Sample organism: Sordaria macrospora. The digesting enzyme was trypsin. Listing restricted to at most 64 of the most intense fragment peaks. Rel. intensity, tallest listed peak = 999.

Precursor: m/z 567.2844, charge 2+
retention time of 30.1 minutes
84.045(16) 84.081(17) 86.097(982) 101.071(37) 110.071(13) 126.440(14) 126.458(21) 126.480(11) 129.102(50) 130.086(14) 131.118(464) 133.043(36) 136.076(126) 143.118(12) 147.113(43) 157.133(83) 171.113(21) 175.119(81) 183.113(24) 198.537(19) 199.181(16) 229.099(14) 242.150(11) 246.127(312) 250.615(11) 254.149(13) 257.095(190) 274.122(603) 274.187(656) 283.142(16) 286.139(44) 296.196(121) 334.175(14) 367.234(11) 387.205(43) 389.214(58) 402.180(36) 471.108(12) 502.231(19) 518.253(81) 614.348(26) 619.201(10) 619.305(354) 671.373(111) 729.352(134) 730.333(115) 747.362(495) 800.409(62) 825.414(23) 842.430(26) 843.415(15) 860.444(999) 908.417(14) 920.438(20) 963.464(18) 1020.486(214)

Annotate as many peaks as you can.
175.119,y1 +R
274.187,y2 +V
389.214,y3 +D
518.253,y4 +E
619.305,y5 +T
747.362,y6 +Q
860.444,y7 +L
1020.486,y8 +C(cam)
274.122,b2 +LC(cam)
387.205,b3 +L
729.352,y6-H2O
730.333,y6-NH3
842.430,y7-H2O
843.415,y7-NH3
502.231,y8-NH3++
246.127,a2
242.150,internal LQ
402.180,internal C(cam)LQ
84.045,immonium E-H2O
86.097,immonium L/I
101.071,immonium Q
133.043,immonium C(cam)

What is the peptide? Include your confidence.
#1 LC(cam)LQTEDVR - 99%

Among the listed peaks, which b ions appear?
b2 and b3.

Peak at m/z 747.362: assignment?
The peak at m/z 747.362 is the ion y6, which here means the last 6 residues (QTEDVR), charge 1+.